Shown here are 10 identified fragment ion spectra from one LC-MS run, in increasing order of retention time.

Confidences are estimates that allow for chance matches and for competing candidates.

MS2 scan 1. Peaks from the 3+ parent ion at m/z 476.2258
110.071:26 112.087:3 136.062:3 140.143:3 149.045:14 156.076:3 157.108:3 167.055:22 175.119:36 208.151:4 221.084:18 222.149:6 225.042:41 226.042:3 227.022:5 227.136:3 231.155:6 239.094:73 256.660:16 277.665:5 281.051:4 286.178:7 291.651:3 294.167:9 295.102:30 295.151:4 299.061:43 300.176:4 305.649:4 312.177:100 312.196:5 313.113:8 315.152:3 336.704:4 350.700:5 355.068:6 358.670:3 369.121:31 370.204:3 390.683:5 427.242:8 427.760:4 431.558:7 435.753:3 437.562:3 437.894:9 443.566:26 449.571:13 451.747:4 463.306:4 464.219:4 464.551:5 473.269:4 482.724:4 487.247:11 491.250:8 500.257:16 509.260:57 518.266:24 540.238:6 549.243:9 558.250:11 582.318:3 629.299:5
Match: (tmt)-RGS(ph)STTTDHR
Confidence: 0.95
Alternatives: -
Theoretical neutral mass: 1425.6565 Da; Backbone bonds with an ion: 5 of 9; Order taken from the database: R1-G2, S4-T5, T6-D8
Labelled peaks: 110.07 is immonium H; 112.09 is immonium R-NH3; 157.11 is y1-H2O; 175.12 is y1; 222.15 is b2 2+; 256.66 is b3-H3PO4 2+; 294.17 is y2-H2O; 295.15 is y2-NH3; 300.18 is b4-H3PO4 2+; 305.65 is b3 2+; 312.18 is y2; 315.15 is y5 2+; 350.70 is b5-H3PO4 2+; 390.68 is b5-H2O 2+; 443.57 is prec-H3PO4 3+; 451.75 is b7-H3PO4 2+; 509.26 is b8-H3PO4 2+; 549.24 is b8-H2O 2+; 558.25 is b8 2+; 629.30 is y5

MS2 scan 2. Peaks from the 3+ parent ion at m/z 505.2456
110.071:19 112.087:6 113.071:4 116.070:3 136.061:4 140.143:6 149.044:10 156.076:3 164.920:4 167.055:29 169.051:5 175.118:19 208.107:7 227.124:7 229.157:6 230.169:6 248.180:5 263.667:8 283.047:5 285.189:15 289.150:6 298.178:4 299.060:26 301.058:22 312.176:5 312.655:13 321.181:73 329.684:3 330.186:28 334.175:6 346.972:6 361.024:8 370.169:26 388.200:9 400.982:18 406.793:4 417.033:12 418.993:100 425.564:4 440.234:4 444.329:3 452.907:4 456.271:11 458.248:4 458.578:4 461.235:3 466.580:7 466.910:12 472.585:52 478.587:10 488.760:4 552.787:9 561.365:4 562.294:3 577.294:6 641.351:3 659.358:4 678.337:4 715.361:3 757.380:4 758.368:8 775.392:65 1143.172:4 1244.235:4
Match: (tmt)-ARS(ph)DPTHQHR
Confidence: 0.99
Alternatives: -
Theoretical neutral mass: 1512.7150 Da; Backbone bonds with an ion: 8 of 9; Order taken from the database: A1-R2
Labelled peaks: 110.07 is immonium H; 112.09 is immonium R-NH3; 175.12 is y1; 229.16 is b2 2+; 230.17 is cleaved tag; 263.67 is b3-H3PO4 2+; 289.15 is y4 2+; 312.18 is y2; 312.66 is b3 2+; 321.18 is b4-H3PO4 2+; 370.17 is b4 2+; 388.20 is y6 2+; 440.23 is y3; 472.59 is prec-H3PO4 3+; 488.76 is b7-H3PO4 2+; 552.79 is b8-H3PO4 2+; 577.29 is y4; 641.35 is b4-H3PO4; 678.34 is y5; 757.38 is y6-H2O; 758.37 is y6-NH3; 775.39 is y6

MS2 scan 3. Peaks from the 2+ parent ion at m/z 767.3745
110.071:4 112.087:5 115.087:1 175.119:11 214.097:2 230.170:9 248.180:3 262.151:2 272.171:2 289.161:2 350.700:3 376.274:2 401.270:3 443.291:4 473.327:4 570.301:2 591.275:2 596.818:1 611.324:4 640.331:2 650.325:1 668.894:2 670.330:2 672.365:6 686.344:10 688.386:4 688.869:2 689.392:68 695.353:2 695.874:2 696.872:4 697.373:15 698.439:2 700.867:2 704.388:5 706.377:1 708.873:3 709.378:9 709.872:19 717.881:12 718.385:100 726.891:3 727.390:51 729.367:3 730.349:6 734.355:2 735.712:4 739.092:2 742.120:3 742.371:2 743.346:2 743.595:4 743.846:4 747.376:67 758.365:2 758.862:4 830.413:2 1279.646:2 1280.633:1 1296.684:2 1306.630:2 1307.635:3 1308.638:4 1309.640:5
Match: (tmt)-GRYT(ph)PPYQSR
Confidence: 0.99
Alternatives: -
Theoretical neutral mass: 1532.7340 Da; Backbone bonds with an ion: 5 of 9; Order taken from the database: G1-R2, Y3-T4, P6-Q8
Labelled peaks: 112.09 is immonium R-NH3; 175.12 is y1; 230.17 is cleaved tag; 262.15 is y2; 443.29 is b2; 650.33 is y5; 689.39 is b4-H3PO4; 718.39 is prec-H3PO4 2+; 729.37 is y6-H2O; 730.35 is y6-NH3; 747.38 is y6; 758.37 is prec-H2O 2+; 758.86 is prec-NH3 2+; 830.41 is y7-H3PO4

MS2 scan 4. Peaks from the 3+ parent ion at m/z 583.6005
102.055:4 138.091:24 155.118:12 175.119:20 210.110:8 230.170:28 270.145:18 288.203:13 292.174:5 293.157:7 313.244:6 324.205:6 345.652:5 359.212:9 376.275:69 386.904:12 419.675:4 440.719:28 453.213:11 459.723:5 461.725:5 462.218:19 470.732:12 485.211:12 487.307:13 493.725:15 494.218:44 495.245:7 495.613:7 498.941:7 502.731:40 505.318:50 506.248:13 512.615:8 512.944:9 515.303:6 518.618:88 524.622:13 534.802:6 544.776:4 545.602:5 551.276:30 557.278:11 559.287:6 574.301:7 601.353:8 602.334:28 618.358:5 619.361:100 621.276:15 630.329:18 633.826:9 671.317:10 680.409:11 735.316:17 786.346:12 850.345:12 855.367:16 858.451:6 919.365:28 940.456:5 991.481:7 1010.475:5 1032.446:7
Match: (tmt)-EM(ox)DNDS(ph)INEK(tmt)
Confidence: 0.99
Alternatives: -
Theoretical neutral mass: 1747.7741 Da; Backbone bonds with an ion: 8 of 9; Order taken from the database: S6-I7
Labelled peaks: 102.06 is immonium E; 230.17 is cleaved tag; 359.21 is b1; 376.28 is y1; 487.31 is y2-H2O; 505.32 is y2; 506.25 is b2; 557.28 is b3-CH4SO; 601.35 is y3-H2O; 602.33 is y3-NH3; 619.36 is y3; 621.28 is b3; 671.32 is b4-CH4SO; 735.32 is b4; 786.35 is b5-CH4SO; 850.35 is b5; 919.37 is b6-H3PO4; 1032.45 is b7-H3PO4

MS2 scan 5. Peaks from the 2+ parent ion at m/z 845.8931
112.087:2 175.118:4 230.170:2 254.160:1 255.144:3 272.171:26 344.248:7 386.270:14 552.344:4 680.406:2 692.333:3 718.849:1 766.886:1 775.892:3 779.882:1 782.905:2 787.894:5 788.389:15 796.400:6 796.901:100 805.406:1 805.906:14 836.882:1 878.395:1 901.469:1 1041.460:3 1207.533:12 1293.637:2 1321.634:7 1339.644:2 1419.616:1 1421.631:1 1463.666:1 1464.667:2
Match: (tmt)-RPS(ph)YGEYGAEPR
Confidence: 0.99
Alternatives: -
Theoretical neutral mass: 1689.7715 Da; Backbone bonds with an ion: 6 of 11; Order taken from the database: P2-S3, G5-E6, Y7-E10
Labelled peaks: 112.09 is immonium R-NH3; 175.12 is y1; 230.17 is cleaved tag; 254.16 is y2-H2O; 255.14 is y2-NH3; 272.17 is y2; 386.27 is b1; 552.34 is b3-H3PO4; 692.33 is y6; 796.90 is prec-H3PO4 2+; 836.88 is prec-H2O 2+; 878.40 is y8; 901.47 is b6-H3PO4; 1041.46 is y9; 1207.53 is y11-H3PO4; 1321.63 is b10-H3PO4; 1419.62 is b10

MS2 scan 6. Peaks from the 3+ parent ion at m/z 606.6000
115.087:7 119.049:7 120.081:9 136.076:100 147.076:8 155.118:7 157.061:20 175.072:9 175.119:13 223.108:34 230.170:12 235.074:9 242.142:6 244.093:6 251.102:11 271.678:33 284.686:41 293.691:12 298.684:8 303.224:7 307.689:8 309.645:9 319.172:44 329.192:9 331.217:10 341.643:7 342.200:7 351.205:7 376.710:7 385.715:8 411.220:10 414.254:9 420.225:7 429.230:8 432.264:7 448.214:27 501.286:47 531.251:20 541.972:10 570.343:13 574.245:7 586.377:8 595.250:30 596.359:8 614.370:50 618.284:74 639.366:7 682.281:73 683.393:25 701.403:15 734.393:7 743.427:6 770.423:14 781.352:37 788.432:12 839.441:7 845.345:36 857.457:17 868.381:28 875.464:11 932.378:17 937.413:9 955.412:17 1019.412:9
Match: (tmt)-TTS(ph)LSSSYSM(ox)EGSR
Confidence: 0.95
Alternatives: -
Theoretical neutral mass: 1816.7753 Da; Backbone bonds with an ion: 10 of 13; Order taken from the database: S3-S5, G12-S13
Labelled peaks: 136.08 is immonium Y; 147.08 is int(SS-CO); 157.06 is int(SS-H2O); 175.07 is int(SS); 175.12 is y1; 223.11 is int(SY-CO); 230.17 is cleaved tag; 235.07 is int(SM(ox)); 251.10 is int(SY); 303.22 is a1; 309.65 is y6-CH4SO 2+; 319.17 is y3; 331.22 is b1; 341.64 is y6 2+; 414.25 is b2-H2O; 432.26 is b2; 448.21 is y4; 501.29 is b3-H3PO4; 531.25 is y5-CH4SO; 595.25 is y5; 614.37 is b4-H3PO4; 618.28 is y6-CH4SO; 682.28 is y6; 701.40 is b5-H3PO4; 781.35 is y7-CH4SO; 788.43 is b6-H3PO4; 845.35 is y7; 868.38 is y8-CH4SO; 875.46 is b7-H3PO4; 932.38 is y8; 955.41 is y9-CH4SO; 1019.41 is y9

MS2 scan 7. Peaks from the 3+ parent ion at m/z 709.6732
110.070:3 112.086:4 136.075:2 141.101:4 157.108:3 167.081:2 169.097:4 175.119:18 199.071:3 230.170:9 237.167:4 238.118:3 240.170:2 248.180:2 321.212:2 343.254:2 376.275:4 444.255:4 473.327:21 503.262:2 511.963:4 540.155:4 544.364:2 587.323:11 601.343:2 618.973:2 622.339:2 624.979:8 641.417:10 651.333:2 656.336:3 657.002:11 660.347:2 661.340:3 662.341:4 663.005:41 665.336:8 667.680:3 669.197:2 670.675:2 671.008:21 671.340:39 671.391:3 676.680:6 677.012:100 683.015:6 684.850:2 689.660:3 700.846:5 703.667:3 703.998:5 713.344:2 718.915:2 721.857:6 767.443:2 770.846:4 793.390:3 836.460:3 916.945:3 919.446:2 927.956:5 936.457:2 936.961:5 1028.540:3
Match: (tmt)-VGGLDEIDRS(ph)DSRQDR
Confidence: 0.85
Alternatives: -
Theoretical neutral mass: 2125.9956 Da; Backbone bonds with an ion: 5 of 15; Order taken from the database: V1-D5, E6-D8, R9-D11, S12-Q14
Labelled peaks: 112.09 is immonium R-NH3; 157.11 is y1-H2O; 175.12 is y1; 230.17 is cleaved tag; 661.34 is y5; 671.39 is b5; 677.01 is prec-H3PO4 3+; 684.85 is b11-H3PO4 2+; 703.67 is prec-H2O 3+; 704.00 is prec-NH3 3+; 919.45 is b14 2+; 927.96 is b15-H3PO4 2+; 1028.54 is b8

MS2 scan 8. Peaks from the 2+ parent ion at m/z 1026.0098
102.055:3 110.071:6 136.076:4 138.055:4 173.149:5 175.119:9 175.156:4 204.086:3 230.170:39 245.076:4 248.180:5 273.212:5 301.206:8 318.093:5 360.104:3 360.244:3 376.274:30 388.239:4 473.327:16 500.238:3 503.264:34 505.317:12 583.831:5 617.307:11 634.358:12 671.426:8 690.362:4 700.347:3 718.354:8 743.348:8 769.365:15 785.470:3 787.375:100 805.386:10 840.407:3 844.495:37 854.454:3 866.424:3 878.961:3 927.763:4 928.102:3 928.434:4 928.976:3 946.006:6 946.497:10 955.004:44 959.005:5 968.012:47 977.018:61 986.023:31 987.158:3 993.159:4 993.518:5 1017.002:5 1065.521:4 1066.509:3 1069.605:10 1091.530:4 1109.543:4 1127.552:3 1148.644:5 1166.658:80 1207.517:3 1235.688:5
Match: (tmt)-ASDNTS(ph)PPQPIEEK(tmt)
Confidence: 0.99
Alternatives: -
Theoretical neutral mass: 2050.0026 Da; Backbone bonds with an ion: 11 of 13; Order taken from the database: P8-Q9, P10-I11
Labelled peaks: 102.06 is immonium E; 230.17 is cleaved tag; 273.21 is a1; 301.21 is b1; 360.24 is a2; 376.27 is y1; 388.24 is b2; 503.26 is b3; 505.32 is y2; 583.83 is y8 2+; 617.31 is b4; 634.36 is y3; 690.36 is a5; 700.35 is b5-H2O; 718.35 is b5; 787.38 is b6-H3PO4; 844.50 is y5; 977.02 is prec-H3PO4 2+; 1017.00 is prec-H2O 2+; 1069.61 is y7; 1109.54 is b9-H3PO4; 1148.64 is y8-H2O; 1166.66 is y8; 1207.52 is b9; 1235.69 is y9-H3PO4

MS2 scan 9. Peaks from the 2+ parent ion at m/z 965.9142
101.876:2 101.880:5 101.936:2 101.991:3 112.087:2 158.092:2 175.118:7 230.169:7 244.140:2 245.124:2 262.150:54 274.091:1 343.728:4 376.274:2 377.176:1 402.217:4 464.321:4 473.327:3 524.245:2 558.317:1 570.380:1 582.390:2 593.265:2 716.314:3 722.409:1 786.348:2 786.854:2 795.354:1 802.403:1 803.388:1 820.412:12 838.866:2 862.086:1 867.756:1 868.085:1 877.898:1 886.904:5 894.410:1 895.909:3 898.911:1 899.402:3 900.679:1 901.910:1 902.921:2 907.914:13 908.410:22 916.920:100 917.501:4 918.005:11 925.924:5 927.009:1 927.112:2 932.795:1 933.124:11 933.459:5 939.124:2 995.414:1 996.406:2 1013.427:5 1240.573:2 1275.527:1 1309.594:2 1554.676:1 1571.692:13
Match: (tmt)-GDRFDQYES(ph)FDSR
Confidence: 0.99
Alternatives: -
Theoretical neutral mass: 1929.8097 Da; Backbone bonds with an ion: 8 of 12; Order taken from the database: G1-D2, F4-D5, Q6-E8
Labelled peaks: 112.09 is immonium R-NH3; 158.09 is y1-NH3; 175.12 is y1; 230.17 is cleaved tag; 244.14 is y2-H2O; 245.12 is y2-NH3; 262.15 is y2; 377.18 is y3; 402.22 is b2; 524.25 is y4; 558.32 is b3; 593.27 is y5-H3PO4; 716.31 is y11-H3PO4 2+; 786.35 is b11-H3PO4 2+; 786.85 is b11-H3PO4 2+ M+1; 802.40 is b5-H2O; 803.39 is b5-NH3; 820.41 is b5; 916.92 is prec-H3PO4 2+; 1013.43 is y8-H3PO4; 1240.57 is b8; 1275.53 is y10-H3PO4; 1309.59 is b9-H3PO4; 1571.69 is b11-H3PO4

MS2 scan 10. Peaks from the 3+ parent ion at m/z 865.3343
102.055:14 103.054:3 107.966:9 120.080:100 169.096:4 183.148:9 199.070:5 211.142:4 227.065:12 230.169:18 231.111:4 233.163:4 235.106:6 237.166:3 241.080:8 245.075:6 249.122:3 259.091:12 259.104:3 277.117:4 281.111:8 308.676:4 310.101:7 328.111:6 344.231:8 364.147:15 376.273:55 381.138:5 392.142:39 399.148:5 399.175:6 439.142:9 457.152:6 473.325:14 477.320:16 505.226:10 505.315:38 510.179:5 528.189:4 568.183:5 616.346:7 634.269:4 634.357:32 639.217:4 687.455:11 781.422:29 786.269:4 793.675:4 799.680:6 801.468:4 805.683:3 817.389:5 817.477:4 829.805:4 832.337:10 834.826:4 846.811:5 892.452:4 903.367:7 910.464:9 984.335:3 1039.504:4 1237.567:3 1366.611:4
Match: (ac)-SDFIES(ph)EAEES(ph)EEEFEEK(tmt)
Confidence: 0.99
Alternatives: -
Theoretical neutral mass: 2592.9761 Da; Backbone bonds with an ion: 10 of 17; Order taken from the database: S1-D2, S6-E12
Labelled peaks: 102.06 is a1; 120.08 is immonium F; 227.07 is b2-H2O; 230.17 is cleaved tag; 241.08 is int(EE-H2O); 245.08 is b2; 249.12 is int(EF-CO); 259.09 is int(EE); 259.10 is int(EF-H2O); 277.12 is int(EF); 308.68 is y3-H2O 2+; 364.15 is a3; 376.27 is y1; 392.14 is b3; 505.23 is b4; 505.32 is y2; 616.35 is y3-H2O; 634.27 is b5; 634.36 is y3; 781.42 is y4; 832.34 is b7-H3PO4; 892.45 is y5-H2O; 903.37 is b8-H3PO4; 910.46 is y5; 1039.50 is y6; 1237.57 is y8-H3PO4; 1366.61 is y9-H3PO4

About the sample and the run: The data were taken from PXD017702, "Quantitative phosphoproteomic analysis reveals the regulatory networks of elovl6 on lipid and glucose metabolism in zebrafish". The material is from Danio rerio. Sample conditions: material: liver; extract: IMAC phosphopeptide enrichment; tmt mix: wild type and elovl6 knockout livers. Digestion was done with trypsin. Measured on Q Exactive Plus (HCD).